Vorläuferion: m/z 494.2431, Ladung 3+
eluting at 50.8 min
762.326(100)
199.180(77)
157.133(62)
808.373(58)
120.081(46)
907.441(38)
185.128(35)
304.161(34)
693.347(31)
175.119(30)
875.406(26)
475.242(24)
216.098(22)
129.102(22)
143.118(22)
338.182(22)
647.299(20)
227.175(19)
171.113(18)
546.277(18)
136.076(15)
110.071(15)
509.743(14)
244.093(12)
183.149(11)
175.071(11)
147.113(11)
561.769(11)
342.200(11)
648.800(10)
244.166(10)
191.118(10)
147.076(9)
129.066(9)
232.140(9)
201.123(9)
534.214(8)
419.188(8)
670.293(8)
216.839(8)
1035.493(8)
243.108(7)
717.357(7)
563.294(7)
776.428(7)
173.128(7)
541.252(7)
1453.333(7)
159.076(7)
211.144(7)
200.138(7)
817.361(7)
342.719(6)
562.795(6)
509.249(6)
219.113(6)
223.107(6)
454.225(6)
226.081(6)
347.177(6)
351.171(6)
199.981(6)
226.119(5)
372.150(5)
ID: LASSSQVDFAHYR - very high
PTMs: none
Elemental formula: C65H97N19O21
Monoisotopic mass: 1479.7106 Da
Matched intensity: 49%
Cleavages seen: 10 of 12
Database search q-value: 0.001
Species: Phaffia rhodozyma
Annotation:
110.071 → imm. H
120.081 → imm. F
136.076 → imm. Y
147.076 → int(SS-CO)
157.133 → a2
159.076 → int(AS)
175.071 → int(SS)
175.119 → y1
185.128 → b2
191.118 → int(FA-CO)
216.098 → int(SQ)
219.113 → int(FA)
244.166 → a3
338.182 → y2
347.177 → y5++
454.225 → y7++
475.242 → y3
509.249 → y8-H2O++
509.743 → y8-NH3++
546.277 → y4
561.769 → y9++
648.800 → y11++
693.347 → y5
808.373 → y6
907.441 → y7
1035.493 → y8

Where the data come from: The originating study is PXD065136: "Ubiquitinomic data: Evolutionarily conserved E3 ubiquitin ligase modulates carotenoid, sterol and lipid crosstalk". The specimen is from Phaffia rhodozyma. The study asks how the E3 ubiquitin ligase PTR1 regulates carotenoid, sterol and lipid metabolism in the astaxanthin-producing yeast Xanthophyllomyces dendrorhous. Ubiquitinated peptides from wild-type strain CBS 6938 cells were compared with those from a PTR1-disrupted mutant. Experimental condition: strain: CBS 6938; genotype: wild type; material: cells; time: 12 h culture; extract: K-ε-GG ubiquitin remnant peptide enrichment. Proteolytic enzyme: trypsin. Spectra from Q Exactive HF-X, fragmentation method HCD.